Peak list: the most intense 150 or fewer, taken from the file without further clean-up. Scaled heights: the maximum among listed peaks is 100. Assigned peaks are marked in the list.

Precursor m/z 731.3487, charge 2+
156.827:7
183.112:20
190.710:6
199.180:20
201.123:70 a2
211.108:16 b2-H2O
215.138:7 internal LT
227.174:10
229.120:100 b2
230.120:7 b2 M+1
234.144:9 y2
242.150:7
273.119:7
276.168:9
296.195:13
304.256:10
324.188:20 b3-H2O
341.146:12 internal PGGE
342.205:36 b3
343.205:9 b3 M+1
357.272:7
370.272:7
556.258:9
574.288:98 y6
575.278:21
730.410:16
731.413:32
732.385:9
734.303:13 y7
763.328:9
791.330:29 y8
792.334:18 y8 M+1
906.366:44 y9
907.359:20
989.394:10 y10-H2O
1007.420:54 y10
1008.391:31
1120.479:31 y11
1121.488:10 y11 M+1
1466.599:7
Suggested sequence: EVILTN(deam)GC(cam)PGGESK
Confidence: very strong
Alternatives: none
Molecular formula: C60H100N16O24S | Mass error: +0.8 ppm | Backbone bonds with an ion: 8 of 13 | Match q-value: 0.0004 | Protein match: Sperm acrosome membrane-associated protein 1 (SPACA1, Q9HBV2) | Taxon: Homo sapiens | Precursor neutral mass: 1460.683 Da | Residues whose order the peaks leave open: E1-V2, P9-E12, S13-K14

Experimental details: Origin (species): Homo sapiens. Sample details: material: spermatozoa; clinical group: healthy normozoospermic fertile. Proteins were digested with trypsin. Instrument = Q Exactive HF.